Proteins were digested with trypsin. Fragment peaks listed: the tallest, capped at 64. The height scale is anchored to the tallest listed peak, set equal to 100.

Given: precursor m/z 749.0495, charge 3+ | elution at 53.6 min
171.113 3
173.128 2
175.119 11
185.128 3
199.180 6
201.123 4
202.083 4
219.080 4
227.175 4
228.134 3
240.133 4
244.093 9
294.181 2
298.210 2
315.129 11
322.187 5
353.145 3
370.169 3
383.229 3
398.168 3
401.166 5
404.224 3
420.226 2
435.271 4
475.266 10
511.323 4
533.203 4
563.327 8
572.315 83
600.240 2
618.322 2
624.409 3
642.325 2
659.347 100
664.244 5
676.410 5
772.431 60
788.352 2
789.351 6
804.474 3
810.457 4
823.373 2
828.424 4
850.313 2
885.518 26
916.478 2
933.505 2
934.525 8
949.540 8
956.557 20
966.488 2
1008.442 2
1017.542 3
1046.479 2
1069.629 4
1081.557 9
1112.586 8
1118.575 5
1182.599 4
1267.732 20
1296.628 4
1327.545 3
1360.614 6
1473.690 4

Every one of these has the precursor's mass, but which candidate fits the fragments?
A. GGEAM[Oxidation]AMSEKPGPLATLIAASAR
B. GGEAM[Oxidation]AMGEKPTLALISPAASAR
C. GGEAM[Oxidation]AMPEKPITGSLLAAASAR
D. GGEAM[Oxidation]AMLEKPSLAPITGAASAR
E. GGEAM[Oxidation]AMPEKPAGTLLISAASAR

B
Matched b and y ion counts: 7 for A, 17 for B, 8 for C, 7 for D and 7 for E.

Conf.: 95%
Matched peaks: internal IS-CO 173.128; y1+ 175.119; internal LA 185.128; internal LI-CO 199.180; internal IS 201.123; internal AM[Oxidation] 219.080; internal LI 227.175; internal PAA 240.133; b3+ 244.093; internal LAL 298.210; b4+ 315.129; internal PTLA 383.229; b5-CH4SO+ 398.168; y4+ 404.224; y5+ 475.266; b6+ 533.203; y6+ 572.315; b7-CH4SO+ 600.240; y7-NH3+ 642.325; y7+ 659.347; b7+ 664.244; y8+ 772.431; b9+ 850.313; y9+ 885.518; y10+ 956.557; y11+ 1069.629; y13+ 1267.732; b14-CH4SO+ 1296.628; b14+ 1360.614; b15+ 1473.690